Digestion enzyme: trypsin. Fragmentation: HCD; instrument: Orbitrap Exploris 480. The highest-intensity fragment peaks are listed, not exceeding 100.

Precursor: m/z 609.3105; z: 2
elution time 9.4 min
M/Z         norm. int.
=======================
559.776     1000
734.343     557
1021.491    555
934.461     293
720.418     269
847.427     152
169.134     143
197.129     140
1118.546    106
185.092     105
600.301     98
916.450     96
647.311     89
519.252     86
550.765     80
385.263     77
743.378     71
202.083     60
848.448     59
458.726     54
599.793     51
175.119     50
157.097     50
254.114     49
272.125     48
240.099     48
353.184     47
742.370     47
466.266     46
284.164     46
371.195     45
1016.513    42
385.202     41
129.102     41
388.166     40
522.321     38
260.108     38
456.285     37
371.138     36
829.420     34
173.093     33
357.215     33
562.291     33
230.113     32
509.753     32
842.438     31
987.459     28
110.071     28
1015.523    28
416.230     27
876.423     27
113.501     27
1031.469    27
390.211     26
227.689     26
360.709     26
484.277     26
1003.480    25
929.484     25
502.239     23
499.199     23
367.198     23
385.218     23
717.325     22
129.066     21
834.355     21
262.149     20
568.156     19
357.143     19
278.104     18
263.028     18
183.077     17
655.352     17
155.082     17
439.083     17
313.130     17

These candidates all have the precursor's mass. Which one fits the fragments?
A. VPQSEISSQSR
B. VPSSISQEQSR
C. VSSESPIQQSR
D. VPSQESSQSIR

Candidate B, VPSSISQEQSR.

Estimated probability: 99%
Identified fragments: {"175.119": "y1", "262.149": "y2", "390.211": "y3", "519.252": "y4", "647.311": "y5", "734.343": "y6", "847.427": "y7", "934.461": "y8", "1021.491": "y9", "1118.546": "y10", "559.776": "y10^2", "197.129": "b2", "284.164": "b3", "371.195": "b4", "484.277": "b5", "829.420": "y7-H2O", "916.450": "y8-H2O", "458.726": "y8-H2O^2", "1003.480": "y9-H2O", "353.184": "b4-H2O", "466.266": "b5-H2O", "169.134": "a2", "456.285": "a5", "600.301": "parent-H2O^2", "157.097": "int(PS-CO)", "185.092": "int(PS)", "254.114": "int(PSS-H2O)", "272.125": "int(PSS)"}